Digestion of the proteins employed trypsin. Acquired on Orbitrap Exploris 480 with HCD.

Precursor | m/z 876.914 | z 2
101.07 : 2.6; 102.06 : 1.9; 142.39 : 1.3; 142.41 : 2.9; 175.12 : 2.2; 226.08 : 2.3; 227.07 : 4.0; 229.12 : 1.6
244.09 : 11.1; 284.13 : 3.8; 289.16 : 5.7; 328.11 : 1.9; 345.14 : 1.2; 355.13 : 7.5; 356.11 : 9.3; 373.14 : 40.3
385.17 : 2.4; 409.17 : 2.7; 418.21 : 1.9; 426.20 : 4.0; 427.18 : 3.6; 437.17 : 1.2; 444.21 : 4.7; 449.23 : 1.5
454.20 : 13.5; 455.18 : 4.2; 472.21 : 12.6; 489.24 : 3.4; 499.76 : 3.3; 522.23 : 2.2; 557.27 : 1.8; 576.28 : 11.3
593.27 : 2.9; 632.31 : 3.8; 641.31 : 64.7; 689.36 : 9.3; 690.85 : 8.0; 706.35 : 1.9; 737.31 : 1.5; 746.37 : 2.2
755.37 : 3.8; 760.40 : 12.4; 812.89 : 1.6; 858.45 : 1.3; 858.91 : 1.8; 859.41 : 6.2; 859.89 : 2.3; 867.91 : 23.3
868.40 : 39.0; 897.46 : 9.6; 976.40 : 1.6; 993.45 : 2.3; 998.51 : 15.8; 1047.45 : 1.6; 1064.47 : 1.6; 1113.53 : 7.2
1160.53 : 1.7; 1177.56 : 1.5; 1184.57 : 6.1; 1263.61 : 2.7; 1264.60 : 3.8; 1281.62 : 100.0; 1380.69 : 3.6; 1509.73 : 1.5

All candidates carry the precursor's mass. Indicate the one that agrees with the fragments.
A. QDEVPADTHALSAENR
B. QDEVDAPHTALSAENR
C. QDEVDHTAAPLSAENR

Option A.

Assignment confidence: confident
Peak labels: 101.07 [a1+], 102.06 [imm(E)], 175.12 [y1+], 226.08 [b2-H2O+], 227.07 [b2-NH3+], 229.12 [EV internal], 244.09 [b2+], 284.13 [PAD internal], 289.16 [y2+], 345.14 [a3+], 355.13 [b3-H2O+], 356.11 [b3-NH3+], 373.14 [b3+], 385.17 [PADT internal], 418.21 [y3+], 444.21 [a4+], 449.23 [y8++], 454.20 [b4-H2O+], 455.18 [b4-NH3+], 472.21 [b4+], 489.24 [y4+], 499.76 [y9++], 522.23 [PADTH internal], 557.27 [y10++], 576.28 [y5+], 593.27 [PADTHA internal], 632.31 [y12-H2O++], 641.31 [y12++], 689.36 [y6+], 690.85 [y13++], 737.31 [b7-H2O+], 746.37 [y14-H2O++], 755.37 [y14++], 760.40 [y7+], 812.89 [y15++], 867.91 [precursor-H2O++], 868.40 [precursor-NH3++], 897.46 [y8+], 976.40 [b9-NH3+], 998.51 [y9+], 1047.45 [b10-NH3+], 1064.47 [b10+], 1113.53 [y10+], 1160.53 [b11-NH3+], 1177.56 [b11+], 1184.57 [y11+], 1263.61 [y12-H2O+], 1281.62 [y12+], 1380.69 [y13+], 1509.73 [y14+]